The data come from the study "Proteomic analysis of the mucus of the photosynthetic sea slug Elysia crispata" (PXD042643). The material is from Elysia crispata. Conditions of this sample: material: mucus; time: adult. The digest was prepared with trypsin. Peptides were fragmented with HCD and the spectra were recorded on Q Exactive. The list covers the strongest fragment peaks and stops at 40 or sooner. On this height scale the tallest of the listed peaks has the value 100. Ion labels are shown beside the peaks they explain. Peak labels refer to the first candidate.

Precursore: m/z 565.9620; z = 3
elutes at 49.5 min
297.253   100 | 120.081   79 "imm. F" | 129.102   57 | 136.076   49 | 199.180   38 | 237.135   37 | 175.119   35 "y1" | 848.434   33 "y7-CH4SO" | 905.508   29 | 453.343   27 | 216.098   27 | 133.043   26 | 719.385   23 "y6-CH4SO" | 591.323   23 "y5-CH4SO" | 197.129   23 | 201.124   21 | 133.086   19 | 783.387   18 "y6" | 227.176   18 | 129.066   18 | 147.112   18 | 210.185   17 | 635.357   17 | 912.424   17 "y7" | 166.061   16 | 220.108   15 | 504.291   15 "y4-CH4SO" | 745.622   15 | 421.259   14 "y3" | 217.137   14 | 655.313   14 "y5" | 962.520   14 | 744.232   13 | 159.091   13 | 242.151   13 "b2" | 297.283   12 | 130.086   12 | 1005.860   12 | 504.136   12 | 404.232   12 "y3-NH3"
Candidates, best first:
1. QISQLTIEQSM[Oxidation]FVR, 90%
Modified residues: oxidation on M11
Elemental formula: C73H122N20O24S
Precursor error: -1.2 ppm
Matched intensity: 30%
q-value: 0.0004
Source protein: VWFD domain-containing protein (RRG08_056551, A0AAE1CXK0)
Location: 352-365
Precursor neutral mass: 1694.864 Da